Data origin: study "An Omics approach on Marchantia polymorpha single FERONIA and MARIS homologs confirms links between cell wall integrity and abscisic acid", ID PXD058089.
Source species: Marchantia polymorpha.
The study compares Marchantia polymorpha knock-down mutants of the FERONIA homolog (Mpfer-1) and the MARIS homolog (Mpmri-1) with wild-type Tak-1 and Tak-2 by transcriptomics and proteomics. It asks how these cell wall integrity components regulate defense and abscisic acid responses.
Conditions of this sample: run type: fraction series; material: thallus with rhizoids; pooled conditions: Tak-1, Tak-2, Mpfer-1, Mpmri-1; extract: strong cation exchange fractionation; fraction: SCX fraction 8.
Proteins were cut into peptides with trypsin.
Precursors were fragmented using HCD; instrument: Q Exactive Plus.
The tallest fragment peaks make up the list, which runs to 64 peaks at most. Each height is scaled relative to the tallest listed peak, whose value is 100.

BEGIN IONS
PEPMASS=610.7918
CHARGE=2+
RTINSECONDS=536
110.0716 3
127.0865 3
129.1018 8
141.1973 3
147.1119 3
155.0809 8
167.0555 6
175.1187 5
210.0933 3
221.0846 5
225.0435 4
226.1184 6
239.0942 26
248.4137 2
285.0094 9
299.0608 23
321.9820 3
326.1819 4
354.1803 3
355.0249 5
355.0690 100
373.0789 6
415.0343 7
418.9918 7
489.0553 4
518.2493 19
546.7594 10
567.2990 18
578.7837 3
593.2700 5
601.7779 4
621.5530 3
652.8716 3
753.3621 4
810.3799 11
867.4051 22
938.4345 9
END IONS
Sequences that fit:
1) GAGPAGGGEPGHTR, confident, 99%
Calculated monoisotopic mass: 1219.5694 Da | Mass error: -0.3 ppm | Backbone bonds with an ion: 8 of 13 | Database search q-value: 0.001 | Order not shown by the fragments: G1-A2, G8-E9, P10-T13
Annotated peaks:
110.07 → imm. H
175.12 → y1
226.12 → internal AGP
326.18 → a5
354.18 → b5
518.25 → y11++
546.76 → y12++
567.30 → y5
601.78 → prec-H2O++
753.36 → y7
810.38 → y8
867.41 → y9
938.43 → y10